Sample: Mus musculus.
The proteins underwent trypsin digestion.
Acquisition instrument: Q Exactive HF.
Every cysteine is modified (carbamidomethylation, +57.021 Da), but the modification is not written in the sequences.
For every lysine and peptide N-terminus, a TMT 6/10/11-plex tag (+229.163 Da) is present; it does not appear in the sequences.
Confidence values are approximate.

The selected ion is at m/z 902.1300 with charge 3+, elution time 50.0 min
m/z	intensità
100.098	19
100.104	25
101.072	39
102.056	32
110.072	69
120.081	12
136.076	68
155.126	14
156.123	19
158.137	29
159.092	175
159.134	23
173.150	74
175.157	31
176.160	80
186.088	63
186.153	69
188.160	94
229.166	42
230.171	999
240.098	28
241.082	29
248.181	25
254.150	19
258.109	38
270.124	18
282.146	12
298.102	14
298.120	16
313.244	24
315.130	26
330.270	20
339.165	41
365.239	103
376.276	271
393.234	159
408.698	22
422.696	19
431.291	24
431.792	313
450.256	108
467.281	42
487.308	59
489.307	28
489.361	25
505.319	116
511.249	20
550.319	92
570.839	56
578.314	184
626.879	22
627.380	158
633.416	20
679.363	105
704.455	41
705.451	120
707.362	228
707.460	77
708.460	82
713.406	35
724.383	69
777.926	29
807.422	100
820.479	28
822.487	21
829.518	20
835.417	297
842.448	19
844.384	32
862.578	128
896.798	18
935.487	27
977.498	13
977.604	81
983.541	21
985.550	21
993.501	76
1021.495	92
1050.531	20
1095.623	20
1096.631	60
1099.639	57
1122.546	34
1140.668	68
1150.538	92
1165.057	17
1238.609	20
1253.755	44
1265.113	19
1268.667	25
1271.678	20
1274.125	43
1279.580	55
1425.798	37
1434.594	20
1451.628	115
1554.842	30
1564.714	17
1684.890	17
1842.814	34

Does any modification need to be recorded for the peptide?
Modifications to report: none.

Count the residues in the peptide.
Residue count: 16.

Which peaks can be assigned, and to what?
101.072  immonium Q
102.056  immonium E
136.076  immonium Y
159.092  immonium W
186.088  GQ internal
230.171  whole tag
240.098  QE-H2O internal
258.109  QE internal
315.130  GQE internal
365.239  a1
376.276  y1
393.234  b1
431.792  y3++
450.256  b2
487.308  y2-H2O
489.307  y4++
505.319  y2
550.319  a3
570.839  y5++
578.314  b3
627.380  y6++
679.363  a4
707.362  b4
713.406  y8++
777.926  y9++
807.422  a5
835.417  b5
842.448  y10++
862.578  y3
935.487  y11++
977.604  y4
993.501  a6
1021.495  b6
1122.546  a7
1140.668  y5
1150.538  b7
1165.057  b15++
1253.755  y6
1279.580  b8
1425.798  y8
1434.594  b10-NH3
1451.628  b10
1554.842  y9
1564.714  b11
1842.814  b13

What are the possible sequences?
YGQEQWEEGDLYDKEK
Confidence: 99%
Not ruled out: none

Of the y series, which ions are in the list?
y1, y2, y3, y4, y5, y6, y8, y9, y10 and y11.